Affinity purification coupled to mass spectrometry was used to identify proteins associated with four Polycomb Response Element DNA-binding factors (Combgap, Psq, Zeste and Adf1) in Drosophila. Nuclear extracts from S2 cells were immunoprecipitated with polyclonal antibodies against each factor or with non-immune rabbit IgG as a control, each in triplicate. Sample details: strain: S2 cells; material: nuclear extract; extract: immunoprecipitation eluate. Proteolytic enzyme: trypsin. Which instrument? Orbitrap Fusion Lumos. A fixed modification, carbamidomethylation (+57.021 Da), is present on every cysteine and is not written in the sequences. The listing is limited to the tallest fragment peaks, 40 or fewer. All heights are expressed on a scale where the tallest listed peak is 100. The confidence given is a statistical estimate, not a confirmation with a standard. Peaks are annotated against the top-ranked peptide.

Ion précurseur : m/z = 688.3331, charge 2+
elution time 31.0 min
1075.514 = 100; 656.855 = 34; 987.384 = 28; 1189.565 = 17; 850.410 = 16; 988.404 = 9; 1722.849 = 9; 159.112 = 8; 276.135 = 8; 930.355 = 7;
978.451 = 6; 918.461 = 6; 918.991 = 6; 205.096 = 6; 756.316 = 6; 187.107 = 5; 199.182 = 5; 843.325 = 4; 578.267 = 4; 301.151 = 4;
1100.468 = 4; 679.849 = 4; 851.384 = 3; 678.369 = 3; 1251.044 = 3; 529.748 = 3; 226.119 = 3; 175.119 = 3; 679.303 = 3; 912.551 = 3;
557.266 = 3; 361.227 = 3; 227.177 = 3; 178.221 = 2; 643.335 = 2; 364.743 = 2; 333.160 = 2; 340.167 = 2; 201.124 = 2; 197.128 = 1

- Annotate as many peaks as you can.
  y1 +R at 175.119; y5 at 678.369; y7 +GD at 850.410; y8 +Q at 978.451; y9 +P at 1075.514; y10 +N at 1189.565; b2 +SV at 187.107; b3 +N at 301.151; y9-NH3++ at 529.748; a2 at 159.112; internal PQ at 226.119

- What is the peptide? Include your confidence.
  SVNPQGDENFIR
Confidence: firm, 99%

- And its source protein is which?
  BTB-protein-VII, isoform G (BtbVII, B7Z045), residues 557 to 568.

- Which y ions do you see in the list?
  y1, y5, y7, y8, y9 and y10.